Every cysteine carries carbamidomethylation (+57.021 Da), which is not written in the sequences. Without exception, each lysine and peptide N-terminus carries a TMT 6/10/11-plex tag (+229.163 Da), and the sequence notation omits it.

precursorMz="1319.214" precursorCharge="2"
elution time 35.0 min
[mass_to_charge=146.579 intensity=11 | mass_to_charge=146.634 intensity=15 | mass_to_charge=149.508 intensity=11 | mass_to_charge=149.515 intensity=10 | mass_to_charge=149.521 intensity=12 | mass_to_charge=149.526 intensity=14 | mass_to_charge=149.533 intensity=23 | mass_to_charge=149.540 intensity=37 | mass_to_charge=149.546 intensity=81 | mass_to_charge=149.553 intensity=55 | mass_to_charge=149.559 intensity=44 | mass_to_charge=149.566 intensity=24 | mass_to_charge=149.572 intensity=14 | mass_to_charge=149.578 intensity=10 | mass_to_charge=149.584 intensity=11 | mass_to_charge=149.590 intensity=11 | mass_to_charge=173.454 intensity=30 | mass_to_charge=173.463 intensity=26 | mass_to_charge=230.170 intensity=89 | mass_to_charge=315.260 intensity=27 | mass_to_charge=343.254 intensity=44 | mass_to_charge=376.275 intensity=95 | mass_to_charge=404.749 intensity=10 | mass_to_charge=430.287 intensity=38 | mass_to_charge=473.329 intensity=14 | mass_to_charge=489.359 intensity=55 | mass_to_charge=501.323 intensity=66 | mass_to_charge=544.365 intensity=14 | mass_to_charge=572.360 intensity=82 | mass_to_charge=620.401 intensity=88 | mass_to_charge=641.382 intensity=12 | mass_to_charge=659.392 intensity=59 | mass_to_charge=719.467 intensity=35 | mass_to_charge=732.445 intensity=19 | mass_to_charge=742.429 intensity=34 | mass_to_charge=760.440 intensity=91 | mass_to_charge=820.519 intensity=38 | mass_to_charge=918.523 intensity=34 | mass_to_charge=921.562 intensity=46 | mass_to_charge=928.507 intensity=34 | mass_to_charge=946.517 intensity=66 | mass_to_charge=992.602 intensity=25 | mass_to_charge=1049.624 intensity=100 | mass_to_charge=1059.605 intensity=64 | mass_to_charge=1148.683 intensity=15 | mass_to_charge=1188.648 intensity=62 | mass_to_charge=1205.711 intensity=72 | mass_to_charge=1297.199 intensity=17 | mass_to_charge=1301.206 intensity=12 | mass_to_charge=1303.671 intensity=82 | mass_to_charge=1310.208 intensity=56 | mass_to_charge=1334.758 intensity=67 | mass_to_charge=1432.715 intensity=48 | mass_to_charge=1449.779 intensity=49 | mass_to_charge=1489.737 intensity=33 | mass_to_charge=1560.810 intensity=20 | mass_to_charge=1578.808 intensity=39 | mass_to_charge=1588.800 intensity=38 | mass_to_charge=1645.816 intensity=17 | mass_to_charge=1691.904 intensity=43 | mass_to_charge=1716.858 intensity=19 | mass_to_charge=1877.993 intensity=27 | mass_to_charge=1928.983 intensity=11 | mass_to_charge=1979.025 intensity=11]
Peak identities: 376.28 (y1 +K), 489.36 (y2 +L), 620.40 (y3 +M), 719.47 (y4 +V), 820.52 (y5 +T), 921.56 (y6 +T), 992.60 (y7 +A), 1049.62 (y8 +G), 1148.68 (y9 +V), 1205.71 (y10 +G), 1334.76 (y11 +E), 1449.78 (y12 +D), 1578.81 (y13 +E), 1691.90 (y14 +L), 1877.99 (y15 +W), 1979.03 (y16 +T), 343.25 (b1 +L), 430.29 (b2 +S), 501.32 (b3 +A), 572.36 (b4 +A), 659.39 (b5 +S), 760.44 (b6 +T), 946.52 (b7 +W), 1059.61 (b8 +L), 1188.65 (b9 +E), 1303.67 (b10 +D), 1432.72 (b11 +E), 1489.74 (b12 +G), 1588.80 (b13 +V), 1645.82 (b14 +G), 1716.86 (b15 +A), 1560.81 (y13-H2O), 641.38 (b5-H2O), 742.43 (b6-H2O), 928.51 (b7-H2O), 315.26 (a1), 473.33 (a3), 544.37 (a4), 732.45 (a6), 918.52 (a7), 1310.21 (p-H2O++), 230.17 (whole tag)
Candidates:
1. LSAASTWLEDEGVGATTVMLK - 0.99
PTMs: only the fixed ones
Calculated mass: 2636.4137 Da
Share of listed intensity explained: 80%
Backbone bonds with an ion: 20 of 20
Protein: Hypoxia up-regulated protein 1 (HYOU1, Q9Y4L1)
Location: 775-795
Organism: Homo sapiens
Order taken from the database: none

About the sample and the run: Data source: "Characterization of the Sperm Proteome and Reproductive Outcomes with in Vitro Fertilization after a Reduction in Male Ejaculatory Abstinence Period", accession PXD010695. Taxonomy: Homo sapiens. Proteins were proteolysed with trypsin. The peptide ions were fragmented by HCD; the mass spectrometer was Orbitrap Fusion.